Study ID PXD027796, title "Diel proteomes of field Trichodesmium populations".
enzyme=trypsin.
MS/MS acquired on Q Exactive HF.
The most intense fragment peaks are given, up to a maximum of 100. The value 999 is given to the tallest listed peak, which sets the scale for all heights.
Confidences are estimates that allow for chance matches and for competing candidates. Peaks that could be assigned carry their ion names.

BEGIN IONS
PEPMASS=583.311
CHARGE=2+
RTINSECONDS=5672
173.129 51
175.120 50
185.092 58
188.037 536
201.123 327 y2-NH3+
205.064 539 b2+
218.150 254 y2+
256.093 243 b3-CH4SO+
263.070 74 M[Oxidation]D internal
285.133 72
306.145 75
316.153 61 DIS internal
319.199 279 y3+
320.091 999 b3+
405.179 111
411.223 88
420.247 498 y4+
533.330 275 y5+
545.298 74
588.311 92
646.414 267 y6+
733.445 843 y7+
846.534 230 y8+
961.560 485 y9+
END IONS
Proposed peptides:
  GM[Oxidation]DISIITTAK: 99%
Modified residues: oxidation on M2
Share of listed intensity explained: 82%
Bonds covered: 8 of 10
Order not shown by the fragments: G1-M2, A10-K11